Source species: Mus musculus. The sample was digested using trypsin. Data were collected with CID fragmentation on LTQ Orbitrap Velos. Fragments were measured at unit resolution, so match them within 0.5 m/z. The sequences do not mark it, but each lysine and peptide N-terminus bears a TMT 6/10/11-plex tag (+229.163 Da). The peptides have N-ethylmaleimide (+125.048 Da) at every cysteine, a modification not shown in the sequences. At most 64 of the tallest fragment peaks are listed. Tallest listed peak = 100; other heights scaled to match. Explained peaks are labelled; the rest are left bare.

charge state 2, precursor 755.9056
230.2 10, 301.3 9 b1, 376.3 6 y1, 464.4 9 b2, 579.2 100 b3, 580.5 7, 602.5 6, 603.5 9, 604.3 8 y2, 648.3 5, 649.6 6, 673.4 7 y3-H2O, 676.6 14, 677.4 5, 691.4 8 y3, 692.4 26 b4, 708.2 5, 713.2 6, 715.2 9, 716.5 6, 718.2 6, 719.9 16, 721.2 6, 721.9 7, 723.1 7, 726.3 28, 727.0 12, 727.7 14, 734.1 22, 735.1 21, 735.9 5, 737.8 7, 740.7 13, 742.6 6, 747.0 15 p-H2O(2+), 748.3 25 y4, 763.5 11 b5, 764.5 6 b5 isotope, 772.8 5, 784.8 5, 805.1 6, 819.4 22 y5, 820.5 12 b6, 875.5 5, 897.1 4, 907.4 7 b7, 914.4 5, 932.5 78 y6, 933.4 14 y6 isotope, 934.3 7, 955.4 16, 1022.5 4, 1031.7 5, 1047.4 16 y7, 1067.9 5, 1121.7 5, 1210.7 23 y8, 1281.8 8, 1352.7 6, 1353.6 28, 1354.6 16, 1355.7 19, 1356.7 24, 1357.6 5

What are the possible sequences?
1. AYDLAGSCK - 99%

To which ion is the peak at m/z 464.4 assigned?
That's b2 at m/z 464.4, in other words the first 2 residues (AY), charge 1+.

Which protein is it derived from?
DNA topoisomerase 2-beta (Top2b, Q64511), residues 252 to 260.